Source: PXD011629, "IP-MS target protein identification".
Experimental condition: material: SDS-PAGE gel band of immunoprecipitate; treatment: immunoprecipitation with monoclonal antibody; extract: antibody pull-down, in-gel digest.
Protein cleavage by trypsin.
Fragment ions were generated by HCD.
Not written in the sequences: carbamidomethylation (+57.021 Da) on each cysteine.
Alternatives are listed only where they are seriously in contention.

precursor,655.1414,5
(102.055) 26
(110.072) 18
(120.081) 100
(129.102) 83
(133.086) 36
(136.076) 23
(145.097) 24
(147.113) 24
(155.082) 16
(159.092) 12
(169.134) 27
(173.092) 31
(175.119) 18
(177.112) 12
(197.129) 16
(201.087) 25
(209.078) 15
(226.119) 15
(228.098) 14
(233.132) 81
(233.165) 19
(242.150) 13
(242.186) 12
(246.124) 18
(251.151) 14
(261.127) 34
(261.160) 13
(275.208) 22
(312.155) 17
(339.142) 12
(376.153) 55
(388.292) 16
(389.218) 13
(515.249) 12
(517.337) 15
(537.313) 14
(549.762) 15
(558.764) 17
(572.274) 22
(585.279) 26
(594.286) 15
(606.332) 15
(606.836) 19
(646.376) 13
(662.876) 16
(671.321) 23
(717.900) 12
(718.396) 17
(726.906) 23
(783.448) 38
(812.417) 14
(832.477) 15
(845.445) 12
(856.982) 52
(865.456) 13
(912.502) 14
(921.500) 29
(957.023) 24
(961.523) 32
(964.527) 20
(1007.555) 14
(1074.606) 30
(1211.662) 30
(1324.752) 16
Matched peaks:
147.113 y1 +K
275.208 y2 +K
388.292 y3 +L
517.337 y4 +E
646.376 y5 +E
832.477 y7 +SV
961.523 y8 +E
1074.606 y9 +L
1211.662 y10 +H
606.332 y10^2+
1324.752 y11 +L
662.876 y11^2+
726.906 y12^2+ +Q
783.448 y13^2+ +L
856.982 y14^2+ +F
921.500 y15^2+ +E
957.023 y16^2+ +A
1007.555 y17^2+ +T
261.127 b2 +M[+15.9949]I
376.153 b3 +D
572.274 b5 +PV
515.249 b9^2+
558.764 b10^2+ +S
594.286 b11^2+ +A
129.102 y1-H2O
717.900 y12-H2O^2+
718.396 y12-NH3^2+
912.502 y15-H2O^2+
197.129 b2-CH4SO
312.155 b3-CH4SO
549.762 b10-H2O^2+
585.279 b11-H2O^2+
671.321 b13-H2O^2+
233.132 a2
145.097 internal-AT-CO
155.082 internal-AT-H2O
173.092 internal-AT
201.087 internal-EA
233.165 internal-FL-CO
242.150 internal-LQ
242.186 internal-LK
251.151 internal-LH
261.160 internal-FL
389.218 internal-FLQ
102.055 E immonium
110.072 H immonium
120.081 F immonium
606.836 y10^2+ M+1
Candidates, best first:
* M[+15.9949]IDPVKEEASAATAEFLQLHLESVEELKK 99%
Elemental formula: C144H235N35O49S | Theoretical neutral mass: 3270.6694 Da | Error: +0.4 ppm | Bonds covered: 22 of 28 | Source protein: Syntaxin-17 (STX17, P56962)